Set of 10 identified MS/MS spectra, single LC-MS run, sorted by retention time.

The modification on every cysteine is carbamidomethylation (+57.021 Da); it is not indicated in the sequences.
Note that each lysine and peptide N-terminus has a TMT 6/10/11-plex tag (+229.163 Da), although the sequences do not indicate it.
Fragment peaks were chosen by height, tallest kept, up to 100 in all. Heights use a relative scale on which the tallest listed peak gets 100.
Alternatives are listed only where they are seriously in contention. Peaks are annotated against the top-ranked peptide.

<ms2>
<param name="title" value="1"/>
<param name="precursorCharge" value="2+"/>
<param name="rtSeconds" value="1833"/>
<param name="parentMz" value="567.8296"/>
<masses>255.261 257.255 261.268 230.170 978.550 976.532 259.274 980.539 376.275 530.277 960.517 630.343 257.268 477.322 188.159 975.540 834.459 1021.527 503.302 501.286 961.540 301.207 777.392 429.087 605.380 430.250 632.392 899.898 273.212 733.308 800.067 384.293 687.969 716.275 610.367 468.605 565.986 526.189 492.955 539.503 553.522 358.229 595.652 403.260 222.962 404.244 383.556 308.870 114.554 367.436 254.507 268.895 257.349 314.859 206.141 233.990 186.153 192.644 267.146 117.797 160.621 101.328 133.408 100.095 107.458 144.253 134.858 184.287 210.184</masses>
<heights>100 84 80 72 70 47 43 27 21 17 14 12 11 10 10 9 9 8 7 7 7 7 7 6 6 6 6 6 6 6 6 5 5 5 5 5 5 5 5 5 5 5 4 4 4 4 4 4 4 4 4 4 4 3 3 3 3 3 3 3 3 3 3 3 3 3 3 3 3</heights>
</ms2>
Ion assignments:
- 376.275: y1
- 477.322: y2
- 605.380: y3
- 834.459: y6
- 301.207: b1
- 358.229: b2
- 530.277: b4
- 273.212: a1
- 230.170: whole tag
Possible peptides: {"AGGDQTK": "90%"}

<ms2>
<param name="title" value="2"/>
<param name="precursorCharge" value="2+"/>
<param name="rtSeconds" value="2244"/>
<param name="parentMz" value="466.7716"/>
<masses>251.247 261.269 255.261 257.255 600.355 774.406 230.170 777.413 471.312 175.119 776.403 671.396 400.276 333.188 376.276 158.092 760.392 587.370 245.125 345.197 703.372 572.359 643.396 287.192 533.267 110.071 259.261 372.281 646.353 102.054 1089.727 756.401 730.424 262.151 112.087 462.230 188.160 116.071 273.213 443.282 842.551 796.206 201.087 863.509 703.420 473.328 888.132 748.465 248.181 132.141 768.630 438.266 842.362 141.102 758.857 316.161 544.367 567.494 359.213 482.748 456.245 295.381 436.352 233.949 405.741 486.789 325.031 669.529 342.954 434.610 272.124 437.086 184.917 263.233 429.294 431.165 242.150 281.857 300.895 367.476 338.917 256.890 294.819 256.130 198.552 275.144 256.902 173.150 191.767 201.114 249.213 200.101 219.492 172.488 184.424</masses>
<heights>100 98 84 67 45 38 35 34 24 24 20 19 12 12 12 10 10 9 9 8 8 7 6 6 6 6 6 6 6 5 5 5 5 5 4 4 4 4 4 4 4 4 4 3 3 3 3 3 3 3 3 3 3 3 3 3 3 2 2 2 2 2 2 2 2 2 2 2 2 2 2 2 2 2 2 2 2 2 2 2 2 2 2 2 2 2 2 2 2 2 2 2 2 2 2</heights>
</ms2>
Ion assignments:
- 175.119: y1
- 262.151: y2
- 333.188: y3
- 462.230: y4
- 533.267: y5
- 646.353: y6
- 287.192: b1
- 400.276: b2
- 471.312: b3
- 600.355: b4
- 671.396: b5
- 158.092: y1-NH3
- 245.125: y2-NH3
- 316.161: y3-NH3
- 372.281: a2
- 572.359: a4
- 643.396: a5
- 272.124: AEA internal
- 102.054: immonium E
- 112.087: immonium R-NH3
- 230.170: whole tag
Possible peptides: {"GLAEASR": "99%"}

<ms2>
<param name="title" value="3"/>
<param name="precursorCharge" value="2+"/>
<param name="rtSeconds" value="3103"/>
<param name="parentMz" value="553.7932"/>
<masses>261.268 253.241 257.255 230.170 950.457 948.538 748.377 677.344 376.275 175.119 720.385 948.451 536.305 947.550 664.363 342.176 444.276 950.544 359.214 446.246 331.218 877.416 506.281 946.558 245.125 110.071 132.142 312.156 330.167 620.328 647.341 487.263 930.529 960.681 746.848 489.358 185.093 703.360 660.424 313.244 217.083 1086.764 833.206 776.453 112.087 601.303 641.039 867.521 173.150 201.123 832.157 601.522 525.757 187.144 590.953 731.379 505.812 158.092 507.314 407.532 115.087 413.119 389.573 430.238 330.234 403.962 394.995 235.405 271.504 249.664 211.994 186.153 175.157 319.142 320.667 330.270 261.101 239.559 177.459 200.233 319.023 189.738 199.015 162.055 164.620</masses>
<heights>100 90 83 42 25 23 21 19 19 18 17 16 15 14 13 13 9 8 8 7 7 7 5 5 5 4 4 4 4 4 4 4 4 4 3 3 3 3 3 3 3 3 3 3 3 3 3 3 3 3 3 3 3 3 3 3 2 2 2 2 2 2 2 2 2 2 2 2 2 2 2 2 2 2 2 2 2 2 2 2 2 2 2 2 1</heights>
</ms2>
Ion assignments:
- 175.119: y1
- 430.238: y4
- 487.263: y5
- 601.303: y6
- 359.214: b1
- 506.281: b2
- 620.328: b3
- 677.344: b4
- 748.377: b5
- 158.092: y1-NH3
- 245.125: y2-NH3
- 342.176: y3-NH3
- 331.218: a1
- 720.385: a5
- 112.087: immonium R-NH3
- 230.170: whole tag
Possible peptides: {"EFNGAPSR": "90%"}

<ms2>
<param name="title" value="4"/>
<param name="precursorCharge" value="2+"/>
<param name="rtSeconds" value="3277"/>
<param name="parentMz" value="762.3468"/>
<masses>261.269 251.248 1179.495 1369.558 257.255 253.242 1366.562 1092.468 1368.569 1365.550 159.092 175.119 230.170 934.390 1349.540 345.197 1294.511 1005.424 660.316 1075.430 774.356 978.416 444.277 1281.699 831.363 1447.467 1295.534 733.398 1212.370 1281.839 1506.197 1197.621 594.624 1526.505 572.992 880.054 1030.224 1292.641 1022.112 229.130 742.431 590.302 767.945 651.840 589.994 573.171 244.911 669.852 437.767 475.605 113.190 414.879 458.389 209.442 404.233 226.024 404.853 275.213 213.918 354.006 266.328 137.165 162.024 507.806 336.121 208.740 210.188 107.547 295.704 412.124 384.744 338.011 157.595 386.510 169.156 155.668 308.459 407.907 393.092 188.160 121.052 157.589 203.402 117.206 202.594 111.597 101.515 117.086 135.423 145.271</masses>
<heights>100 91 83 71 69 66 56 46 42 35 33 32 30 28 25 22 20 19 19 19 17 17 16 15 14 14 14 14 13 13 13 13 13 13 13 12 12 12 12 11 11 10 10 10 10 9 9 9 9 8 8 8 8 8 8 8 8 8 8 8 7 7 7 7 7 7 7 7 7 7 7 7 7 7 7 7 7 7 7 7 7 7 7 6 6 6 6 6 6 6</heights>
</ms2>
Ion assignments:
- 175.119: y1
- 590.302: y5
- 978.416: y8
- 1179.495: y10
- 345.197: b1
- 660.316: b4
- 774.356: b5
- 934.390: b6
- 1005.424: b7
- 1092.468: b8
- 229.130: y2-NH3
- 1075.430: b8-NH3
- 404.233: a2
- 159.092: immonium W
- 230.170: whole tag
Possible peptides: {"DSNNNCASWAR": "99%"}

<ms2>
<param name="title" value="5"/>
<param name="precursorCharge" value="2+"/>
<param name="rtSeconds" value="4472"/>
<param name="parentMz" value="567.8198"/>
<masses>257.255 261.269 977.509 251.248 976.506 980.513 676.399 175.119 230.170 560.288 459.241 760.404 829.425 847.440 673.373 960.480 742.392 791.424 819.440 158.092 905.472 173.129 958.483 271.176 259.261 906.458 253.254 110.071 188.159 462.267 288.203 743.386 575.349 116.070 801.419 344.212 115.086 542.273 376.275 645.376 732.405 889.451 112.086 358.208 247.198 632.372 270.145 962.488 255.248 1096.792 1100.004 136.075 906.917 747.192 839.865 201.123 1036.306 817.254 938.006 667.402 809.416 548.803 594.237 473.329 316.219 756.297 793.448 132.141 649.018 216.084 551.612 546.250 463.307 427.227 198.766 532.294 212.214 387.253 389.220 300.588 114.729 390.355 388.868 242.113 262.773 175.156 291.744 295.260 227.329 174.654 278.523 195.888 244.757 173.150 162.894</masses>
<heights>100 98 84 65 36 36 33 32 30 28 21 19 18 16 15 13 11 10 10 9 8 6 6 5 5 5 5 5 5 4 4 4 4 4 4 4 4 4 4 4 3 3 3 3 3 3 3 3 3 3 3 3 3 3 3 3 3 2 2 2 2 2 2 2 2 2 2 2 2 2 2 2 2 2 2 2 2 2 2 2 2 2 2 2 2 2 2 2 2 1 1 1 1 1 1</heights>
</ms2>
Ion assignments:
- 175.119: y1
- 288.203: y2
- 462.267: y4
- 575.349: y5
- 676.399: y6
- 791.424: y7
- 344.212: b1
- 459.241: b2
- 560.288: b3
- 673.373: b4
- 760.404: b5
- 847.440: b6
- 158.092: y1-NH3
- 271.176: y2-NH3
- 358.208: y3-NH3
- 542.273: b3-H2O
- 742.392: b5-H2O
- 829.425: b6-H2O
- 316.219: a1
- 532.294: a3
- 645.376: a4
- 732.405: a5
- 819.440: a6
- 112.086: immonium R-NH3
- 230.170: whole tag
Possible peptides: {"NDTLSSLR": "99%"}

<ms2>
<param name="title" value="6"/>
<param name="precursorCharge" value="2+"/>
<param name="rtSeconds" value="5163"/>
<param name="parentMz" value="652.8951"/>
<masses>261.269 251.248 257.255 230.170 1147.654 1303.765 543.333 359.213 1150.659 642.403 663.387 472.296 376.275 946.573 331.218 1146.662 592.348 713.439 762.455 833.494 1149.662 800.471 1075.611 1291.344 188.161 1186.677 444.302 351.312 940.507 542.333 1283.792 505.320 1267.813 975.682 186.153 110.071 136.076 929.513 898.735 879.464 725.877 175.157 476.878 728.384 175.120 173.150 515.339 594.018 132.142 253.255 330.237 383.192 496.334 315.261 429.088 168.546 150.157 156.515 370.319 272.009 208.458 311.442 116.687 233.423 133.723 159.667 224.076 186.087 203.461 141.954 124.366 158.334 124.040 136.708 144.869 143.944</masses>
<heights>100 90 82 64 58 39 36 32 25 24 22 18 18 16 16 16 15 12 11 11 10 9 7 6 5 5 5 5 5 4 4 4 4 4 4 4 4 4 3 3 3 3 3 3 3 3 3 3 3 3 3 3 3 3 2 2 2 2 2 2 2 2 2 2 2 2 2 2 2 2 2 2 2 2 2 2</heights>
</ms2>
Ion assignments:
- 376.275: y1
- 505.320: y2
- 592.348: y3
- 663.387: y4
- 762.455: y5
- 833.494: y6
- 946.573: y7
- 359.213: b1
- 472.296: b2
- 543.333: b3
- 642.403: b4
- 713.439: b5
- 800.471: b6
- 929.513: b7
- 331.218: a1
- 444.302: a2
- 515.339: a3
- 230.170: whole tag
Possible peptides: {"ELAVASEK": "99%"}

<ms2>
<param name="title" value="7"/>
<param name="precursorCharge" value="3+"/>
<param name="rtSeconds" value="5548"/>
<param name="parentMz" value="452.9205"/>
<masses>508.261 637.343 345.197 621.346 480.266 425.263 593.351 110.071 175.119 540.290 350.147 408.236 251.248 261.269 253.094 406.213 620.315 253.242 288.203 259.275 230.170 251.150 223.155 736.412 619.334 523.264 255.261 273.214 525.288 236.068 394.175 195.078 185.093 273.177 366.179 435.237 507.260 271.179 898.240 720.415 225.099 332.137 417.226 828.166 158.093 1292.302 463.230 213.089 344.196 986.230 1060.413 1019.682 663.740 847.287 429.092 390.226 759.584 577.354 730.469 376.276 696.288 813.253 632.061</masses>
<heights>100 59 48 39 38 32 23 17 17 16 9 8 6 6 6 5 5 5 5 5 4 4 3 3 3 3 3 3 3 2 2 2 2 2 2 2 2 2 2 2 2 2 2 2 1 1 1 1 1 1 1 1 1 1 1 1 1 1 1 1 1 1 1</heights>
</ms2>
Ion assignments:
- 175.119: y1
- 288.203: y2
- 425.263: y3
- 540.290: y4
- 637.343: y5
- 736.412: y6
- 345.197: b1
- 508.261: b2
- 621.346: b3
- 720.415: b4
- 158.093: y1-NH3
- 271.179: y2-NH3
- 408.236: y3-NH3
- 523.264: y4-NH3
- 619.334: y5-H2O
- 620.315: y5-NH3
- 480.266: a2
- 593.351: a3
- 185.093: PD-CO internal
- 213.089: PD internal
- 223.155: HL-CO internal
- 225.099: DH-CO internal
- 251.150: HL internal
- 253.094: DH internal
- 350.147: PDH internal
- 366.179: DHL internal
- 463.230: PDHL internal
- 110.071: immonium H
- 230.170: whole tag
Possible peptides: {"DYIVPDHLR": "99%"}

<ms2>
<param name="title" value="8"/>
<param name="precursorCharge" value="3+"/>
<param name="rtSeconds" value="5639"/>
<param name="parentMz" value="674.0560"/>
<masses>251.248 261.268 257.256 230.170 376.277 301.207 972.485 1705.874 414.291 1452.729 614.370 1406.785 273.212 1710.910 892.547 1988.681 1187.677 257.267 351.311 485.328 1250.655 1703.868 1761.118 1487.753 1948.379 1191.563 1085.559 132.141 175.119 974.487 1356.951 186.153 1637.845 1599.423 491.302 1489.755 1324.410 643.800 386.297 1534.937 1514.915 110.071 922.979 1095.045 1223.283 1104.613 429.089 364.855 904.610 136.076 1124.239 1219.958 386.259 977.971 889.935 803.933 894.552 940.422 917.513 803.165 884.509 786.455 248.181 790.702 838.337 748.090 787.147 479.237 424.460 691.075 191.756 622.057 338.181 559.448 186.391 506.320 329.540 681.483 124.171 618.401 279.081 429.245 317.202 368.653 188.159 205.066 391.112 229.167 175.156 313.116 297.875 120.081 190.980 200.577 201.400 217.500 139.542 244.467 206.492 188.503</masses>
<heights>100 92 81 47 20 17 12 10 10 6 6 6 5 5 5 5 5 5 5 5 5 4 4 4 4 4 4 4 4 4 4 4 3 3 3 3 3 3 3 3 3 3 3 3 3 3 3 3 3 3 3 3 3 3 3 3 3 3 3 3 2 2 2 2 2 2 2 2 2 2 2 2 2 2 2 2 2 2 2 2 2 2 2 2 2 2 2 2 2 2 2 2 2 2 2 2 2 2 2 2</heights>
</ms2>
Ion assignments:
- 376.277: y1
- 491.302: y2
- 1406.785: y9
- 803.933: y11++
- 301.207: b1
- 414.291: b2
- 485.328: b3
- 614.370: b4
- 972.485: b8
- 1085.559: b9
- 273.212: a1
- 386.297: a2
- 230.170: whole tag
Possible peptides: {"ALAEGEGDLSKDK": "90%"}

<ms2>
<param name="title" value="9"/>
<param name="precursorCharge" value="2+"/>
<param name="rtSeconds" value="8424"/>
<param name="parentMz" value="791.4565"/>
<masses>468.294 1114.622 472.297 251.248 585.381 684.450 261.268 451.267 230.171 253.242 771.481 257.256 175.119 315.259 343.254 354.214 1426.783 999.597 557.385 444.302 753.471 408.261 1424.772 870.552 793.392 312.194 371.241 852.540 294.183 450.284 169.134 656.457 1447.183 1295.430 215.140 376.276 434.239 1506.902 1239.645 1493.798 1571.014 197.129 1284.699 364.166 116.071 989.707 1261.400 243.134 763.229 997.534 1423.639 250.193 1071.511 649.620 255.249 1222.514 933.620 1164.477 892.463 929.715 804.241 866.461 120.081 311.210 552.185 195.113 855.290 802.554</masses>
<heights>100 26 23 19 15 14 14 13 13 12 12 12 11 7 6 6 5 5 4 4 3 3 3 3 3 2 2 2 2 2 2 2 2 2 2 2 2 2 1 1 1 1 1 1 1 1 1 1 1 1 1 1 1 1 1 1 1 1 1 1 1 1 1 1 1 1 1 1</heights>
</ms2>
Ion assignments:
- 175.119: y1
- 371.241: y3
- 468.294: y4
- 997.534: y9
- 343.254: b1
- 472.297: b2
- 585.381: b3
- 684.450: b4
- 771.481: b5
- 870.552: b6
- 999.597: b7
- 1114.622: b8
- 354.214: y3-NH3
- 450.284: y4-H2O
- 451.267: y4-NH3
- 753.471: b5-H2O
- 852.540: b6-H2O
- 315.259: a1
- 444.302: a2
- 557.385: a3
- 656.457: a4
- 169.134: PV-CO internal
- 195.113: PP internal
- 197.129: PV internal
- 215.140: EI-CO internal
- 243.134: EI internal
- 294.183: PPV internal
- 230.171: whole tag
Possible peptides: {"LEIVSVEDPPVR": "99%"}

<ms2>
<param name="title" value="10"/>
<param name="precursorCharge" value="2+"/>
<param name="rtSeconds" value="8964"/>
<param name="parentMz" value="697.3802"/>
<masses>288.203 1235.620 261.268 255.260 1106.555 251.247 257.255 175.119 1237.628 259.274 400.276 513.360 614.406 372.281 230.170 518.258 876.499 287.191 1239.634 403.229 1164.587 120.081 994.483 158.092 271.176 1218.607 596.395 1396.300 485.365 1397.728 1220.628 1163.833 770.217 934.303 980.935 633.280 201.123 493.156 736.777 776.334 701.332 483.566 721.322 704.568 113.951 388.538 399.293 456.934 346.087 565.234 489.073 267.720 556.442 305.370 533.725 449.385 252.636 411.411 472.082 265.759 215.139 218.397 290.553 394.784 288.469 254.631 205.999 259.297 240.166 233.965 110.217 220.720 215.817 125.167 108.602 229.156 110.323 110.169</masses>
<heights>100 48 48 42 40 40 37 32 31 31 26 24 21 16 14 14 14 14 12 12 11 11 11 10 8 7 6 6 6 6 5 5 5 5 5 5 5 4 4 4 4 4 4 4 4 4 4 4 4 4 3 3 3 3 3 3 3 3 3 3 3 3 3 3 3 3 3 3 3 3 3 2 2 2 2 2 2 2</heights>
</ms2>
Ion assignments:
- 175.119: y1
- 288.203: y2
- 403.229: y3
- 518.258: y4
- 633.280: y5
- 994.483: y8
- 287.191: b1
- 400.276: b2
- 513.360: b3
- 614.406: b4
- 876.499: b6
- 1106.555: b8
- 158.092: y1-NH3
- 271.176: y2-NH3
- 596.395: b4-H2O
- 372.281: a2
- 485.365: a3
- 215.139: IT internal
- 346.087: DDD internal
- 493.156: FDDD internal
- 120.081: immonium F
- 230.170: whole tag
Possible peptides: {"GLITFDDDLR": "99%"}

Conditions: Organism(s): Mytilus galloprovincialis. Sample details: run type: fraction series; material: gills; mixed conditions: control, solvent control (acetone) and TDCPP 10 µg/L at 7 and 28 days; extract: high pH reversed-phase peptide fraction; fraction: fraction 3. Protein digestion was performed with trypsin. Spectra from LTQ Orbitrap Elite.